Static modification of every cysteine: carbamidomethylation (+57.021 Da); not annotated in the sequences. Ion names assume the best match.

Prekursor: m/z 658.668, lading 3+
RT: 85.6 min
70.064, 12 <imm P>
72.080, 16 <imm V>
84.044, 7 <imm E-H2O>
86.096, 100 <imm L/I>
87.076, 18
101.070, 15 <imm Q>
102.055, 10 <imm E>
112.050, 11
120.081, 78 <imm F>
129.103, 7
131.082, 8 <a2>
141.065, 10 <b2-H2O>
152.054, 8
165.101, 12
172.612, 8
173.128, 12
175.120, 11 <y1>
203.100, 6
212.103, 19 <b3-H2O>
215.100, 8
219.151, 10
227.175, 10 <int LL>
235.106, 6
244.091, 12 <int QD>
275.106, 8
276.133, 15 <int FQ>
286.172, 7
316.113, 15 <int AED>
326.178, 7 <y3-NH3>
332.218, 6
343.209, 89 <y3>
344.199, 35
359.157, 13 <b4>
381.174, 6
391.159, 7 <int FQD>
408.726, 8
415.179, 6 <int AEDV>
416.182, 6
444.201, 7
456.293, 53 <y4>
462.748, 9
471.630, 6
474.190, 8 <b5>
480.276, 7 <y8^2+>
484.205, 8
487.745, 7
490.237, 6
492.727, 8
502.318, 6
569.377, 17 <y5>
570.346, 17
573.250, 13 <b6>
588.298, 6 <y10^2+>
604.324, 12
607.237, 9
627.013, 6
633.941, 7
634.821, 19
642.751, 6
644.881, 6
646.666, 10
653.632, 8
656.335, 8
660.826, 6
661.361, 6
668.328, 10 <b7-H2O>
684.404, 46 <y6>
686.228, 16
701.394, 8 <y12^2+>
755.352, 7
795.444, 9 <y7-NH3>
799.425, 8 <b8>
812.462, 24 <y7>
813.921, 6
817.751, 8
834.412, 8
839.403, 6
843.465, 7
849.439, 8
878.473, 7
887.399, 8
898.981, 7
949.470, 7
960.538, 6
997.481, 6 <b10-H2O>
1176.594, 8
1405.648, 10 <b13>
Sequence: GTAEDVLLSEFQDLLPAR 0.90
Elemental formula: C87H140N22O30
Theoretical neutral mass: 1973.0106 Da
Share of listed intensity explained: 59%
Cleavages seen: 11 of 17
Source protein: A-factor biosynthesis hotdog domain-containing protein (HU747_04165, A0ABR6V3J8)
Position in protein: 15-32
Neutral mass: 1972.982 Da
Order not fixed by the main ion series: G1-E4, S9-E10, P16-A17

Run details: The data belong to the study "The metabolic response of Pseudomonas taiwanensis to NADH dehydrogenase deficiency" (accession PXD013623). Sampled organism(s): Pseudomonas taiwanensis. Sample details: strain: VLB120; material: cells. Cleaved with trypsin. These spectra were measured on 6550 iFunnel Q-TOF LC/MS.